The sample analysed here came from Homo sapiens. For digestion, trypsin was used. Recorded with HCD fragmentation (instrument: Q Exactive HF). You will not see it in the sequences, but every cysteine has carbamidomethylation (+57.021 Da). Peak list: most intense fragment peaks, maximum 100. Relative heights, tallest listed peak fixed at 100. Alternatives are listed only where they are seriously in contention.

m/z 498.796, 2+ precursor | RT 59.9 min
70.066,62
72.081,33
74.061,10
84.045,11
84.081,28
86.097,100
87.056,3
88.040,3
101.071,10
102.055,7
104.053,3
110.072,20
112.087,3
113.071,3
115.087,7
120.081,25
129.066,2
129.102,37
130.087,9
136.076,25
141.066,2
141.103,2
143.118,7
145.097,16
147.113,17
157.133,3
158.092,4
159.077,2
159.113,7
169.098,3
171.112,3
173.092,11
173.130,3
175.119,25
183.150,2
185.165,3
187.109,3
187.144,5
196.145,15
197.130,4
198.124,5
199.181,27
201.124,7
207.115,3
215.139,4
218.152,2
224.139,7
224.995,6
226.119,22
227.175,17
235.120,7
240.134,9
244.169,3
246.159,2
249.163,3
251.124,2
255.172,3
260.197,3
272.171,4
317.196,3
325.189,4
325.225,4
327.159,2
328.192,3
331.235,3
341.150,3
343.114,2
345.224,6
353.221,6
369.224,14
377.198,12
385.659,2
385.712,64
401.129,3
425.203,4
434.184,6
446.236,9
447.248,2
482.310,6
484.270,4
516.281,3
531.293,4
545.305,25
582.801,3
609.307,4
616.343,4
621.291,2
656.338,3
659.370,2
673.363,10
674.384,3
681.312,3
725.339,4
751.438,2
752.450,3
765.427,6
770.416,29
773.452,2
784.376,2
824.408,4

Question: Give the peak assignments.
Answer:
- 175.119: y1 +R
- 246.159: y2 +A
- 317.196: y3 +A
- 446.236: y4 +E
- 545.305: y5 +V
- 673.363: y6 +Q
- 770.416: y7 +P
- 385.712: y7^2+
- 227.175: b2 +LL
- 751.438: b7
- 158.092: y1-NH3
- 656.338: y6-NH3
- 377.198: y7-NH3^2+
- 199.181: a2
- 198.124: internal PQ-CO
- 226.119: internal PQ
- 325.189: internal PQV
- 70.066: Imm-P
- 72.081: Imm-V
- 84.045: Imm-E-H2O
- 86.097: Imm-L/I
- 101.071: Imm-Q
- 102.055: Imm-E
- 112.087: Imm-R-NH3

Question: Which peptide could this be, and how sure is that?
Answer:
* LLPQVEAAR (confidence 99%)